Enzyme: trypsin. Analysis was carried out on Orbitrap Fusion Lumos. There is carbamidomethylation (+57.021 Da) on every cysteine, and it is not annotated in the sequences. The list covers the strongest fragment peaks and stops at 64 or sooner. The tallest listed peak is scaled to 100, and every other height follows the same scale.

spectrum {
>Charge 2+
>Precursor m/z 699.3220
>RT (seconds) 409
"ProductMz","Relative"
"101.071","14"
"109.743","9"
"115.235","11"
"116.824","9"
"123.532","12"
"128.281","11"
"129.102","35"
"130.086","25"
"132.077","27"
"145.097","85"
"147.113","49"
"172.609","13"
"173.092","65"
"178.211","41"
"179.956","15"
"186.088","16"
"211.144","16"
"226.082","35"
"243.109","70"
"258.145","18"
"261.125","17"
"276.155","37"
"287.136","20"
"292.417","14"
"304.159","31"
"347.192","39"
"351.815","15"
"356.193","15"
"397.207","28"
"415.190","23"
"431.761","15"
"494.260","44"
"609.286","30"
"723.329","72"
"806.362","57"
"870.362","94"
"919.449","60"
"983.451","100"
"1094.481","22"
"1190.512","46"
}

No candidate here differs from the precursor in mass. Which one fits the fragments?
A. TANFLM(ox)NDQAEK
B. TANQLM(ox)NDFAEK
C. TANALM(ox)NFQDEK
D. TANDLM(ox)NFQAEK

B fits best.

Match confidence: 99%
Explained peaks:
101.071 → Q immonium
129.102 → y1-H2O
130.086 → y1-NH3
145.097 → a2
147.113 → y1
173.092 → b2
186.088 → int AN
243.109 → int NQ
258.145 → y2-H2O
261.125 → int LM(ox)
276.155 → y2
287.136 → b3
347.192 → y3
356.193 → int NQL
415.190 → b4
494.260 → y4
609.286 → y5
723.329 → y6
806.362 → y7-CH4SO
870.362 → y7
919.449 → y8-CH4SO
983.451 → y8
1094.481 → y9-NH3